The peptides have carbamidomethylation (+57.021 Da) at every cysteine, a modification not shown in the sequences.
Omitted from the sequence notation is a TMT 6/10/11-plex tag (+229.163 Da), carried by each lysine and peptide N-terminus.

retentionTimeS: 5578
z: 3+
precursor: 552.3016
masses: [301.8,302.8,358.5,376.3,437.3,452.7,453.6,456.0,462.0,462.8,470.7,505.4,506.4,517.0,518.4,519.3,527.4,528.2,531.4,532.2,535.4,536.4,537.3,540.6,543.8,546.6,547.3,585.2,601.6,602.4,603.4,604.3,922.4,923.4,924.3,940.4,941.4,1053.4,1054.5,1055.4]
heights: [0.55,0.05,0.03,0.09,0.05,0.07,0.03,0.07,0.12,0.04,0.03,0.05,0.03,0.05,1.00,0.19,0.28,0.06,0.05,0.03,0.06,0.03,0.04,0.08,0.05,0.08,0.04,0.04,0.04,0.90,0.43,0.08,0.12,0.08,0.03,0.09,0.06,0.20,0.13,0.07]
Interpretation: QMNYSSLPEK
Reliability: 0.99
Could also be: n/a
Theoretical neutral mass: 1653.8802 Da; Precursor error: +1.7 ppm; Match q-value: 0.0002; Source protein: Ras-related protein Rap-2c (RAP2C, Q9Y3L5); Location: 163-172; Residues the ladder does not order: Q1-S6
Ions assigned:
376.3: y1
505.4: y2
602.4: y3
301.8: y3^2
940.4: b6
470.7: b6^2
1053.4: b7
922.4: b6-H2O
462.0: b6-H2O^2
518.4: b7-H2O^2
546.6: prec-H2O^3
923.4: b6-H2O isotope
941.4: b6 isotope
1054.5: b7 isotope

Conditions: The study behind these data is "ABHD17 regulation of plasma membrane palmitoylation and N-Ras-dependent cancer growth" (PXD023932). The analysed material came from Homo sapiens. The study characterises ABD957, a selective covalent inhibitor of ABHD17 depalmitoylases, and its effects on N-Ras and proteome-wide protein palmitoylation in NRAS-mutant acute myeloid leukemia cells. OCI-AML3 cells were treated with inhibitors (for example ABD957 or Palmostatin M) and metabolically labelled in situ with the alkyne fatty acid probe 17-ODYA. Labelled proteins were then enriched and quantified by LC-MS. The sample: strain: OCI-AML3; material: cells. The peptides come from proteins digested with trypsin. Fragmentation = CID. Fragment tolerance: 0.5 m/z.